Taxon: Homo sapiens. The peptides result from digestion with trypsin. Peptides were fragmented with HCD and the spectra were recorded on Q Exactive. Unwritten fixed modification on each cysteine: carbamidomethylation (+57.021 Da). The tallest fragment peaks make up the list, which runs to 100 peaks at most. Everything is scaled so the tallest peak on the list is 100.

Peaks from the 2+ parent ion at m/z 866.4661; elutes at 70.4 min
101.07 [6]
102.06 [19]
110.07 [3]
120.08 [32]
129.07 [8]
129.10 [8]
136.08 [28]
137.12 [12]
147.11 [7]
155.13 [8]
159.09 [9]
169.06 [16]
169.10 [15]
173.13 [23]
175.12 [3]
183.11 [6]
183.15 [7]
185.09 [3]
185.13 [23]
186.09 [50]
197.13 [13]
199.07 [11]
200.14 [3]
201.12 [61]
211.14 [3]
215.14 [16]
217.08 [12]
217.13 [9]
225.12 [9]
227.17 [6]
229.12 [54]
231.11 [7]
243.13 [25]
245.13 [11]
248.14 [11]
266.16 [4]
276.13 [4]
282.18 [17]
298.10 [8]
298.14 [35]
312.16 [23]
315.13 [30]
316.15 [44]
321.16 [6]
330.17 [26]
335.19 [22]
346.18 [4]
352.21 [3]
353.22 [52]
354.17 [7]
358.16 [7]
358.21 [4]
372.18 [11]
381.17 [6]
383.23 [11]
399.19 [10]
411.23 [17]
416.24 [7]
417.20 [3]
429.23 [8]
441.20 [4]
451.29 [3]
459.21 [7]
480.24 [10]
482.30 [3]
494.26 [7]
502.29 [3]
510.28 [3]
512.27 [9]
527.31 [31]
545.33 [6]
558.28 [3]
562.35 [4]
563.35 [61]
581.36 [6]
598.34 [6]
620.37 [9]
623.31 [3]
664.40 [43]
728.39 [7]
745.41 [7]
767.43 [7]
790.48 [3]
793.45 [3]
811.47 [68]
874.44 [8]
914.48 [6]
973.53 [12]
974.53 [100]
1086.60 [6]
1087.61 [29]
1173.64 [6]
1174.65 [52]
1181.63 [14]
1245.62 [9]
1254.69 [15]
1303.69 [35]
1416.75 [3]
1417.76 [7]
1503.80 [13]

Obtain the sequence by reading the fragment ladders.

The 2+ precursor at m/z 866.4661 corresponds to a neutral mass of 1730.918 Da.

y ladder, starting at 19.018 for water plus a proton, read from the C-terminus:
y1 185.13: +166.11 = R(+10.01)
y3 353.22: +168.09 = a gap (could be A + P, in either order)
y5 563.35: +210.13 = a gap (could be L/I + P, in either order)
y6 664.40: +101.05 = T
y7 811.47: +147.07 = F
y8 974.53: +163.06 = Y
y9 1087.61: +113.08 = L/I
y10 1174.65: +87.04 = S
y11 1303.69: +129.04 = E
y13 1503.80: +200.11 = a gap (could be L/I + S, or T + V, in either order)
From the final y ion to the whole peptide (MH+): 228.12 = a gap (could be D + L/I, or E + V, in either order)

Reading from the N-terminal end, the b series starts at a proton (1.007):
b2 229.12: +228.11 = a gap (could be D + L/I, or E + V, or M + P, in either order)
b3 316.15: +87.03 = S
b4 429.23: +113.08 = L/I
b5 558.28: +129.05 = E

The steps fix [228.11]SLESLYFT[210.13][168.09]R[Label:13C(6)15N(4)], where a mass stands for residues that they leave open. Any L could be I.

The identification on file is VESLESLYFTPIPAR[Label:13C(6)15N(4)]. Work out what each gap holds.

228.11 = VE (calculated 228.111)
210.13 = PI (calculated 210.137)
168.09 = PA (calculated 168.090)
Its calculated mass is 1730.912 Da, and the precursor gives 1730.918.

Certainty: 0.99
Peak labels: 102.06: imm E; 120.08: imm F; 136.08: imm Y; 169.10: internal PA; 183.15: internal PI-CO; 185.13: y1; 199.07: internal ES-H2O; 201.12: a2; 211.14: internal PI; 215.14: internal LE-CO; 217.08: internal ES; 225.12: internal LE-H2O; 229.12: b2; 243.13: internal LE; 282.18: internal IPA; 298.14: b3-H2O; 312.16: internal ESL-H2O; 316.15: b3; 330.17: internal ESL; 346.18: internal FTP; 353.22: y3; 411.23: b4-H2O; 417.20: internal SLES; 429.23: b4; 459.21: internal ESLE; 558.28: b5; 563.35: y5; 664.40: y6; 811.47: y7; 974.53: y8; 1087.61: y9; 1174.65: y10; 1303.69: y11; 1503.80: y13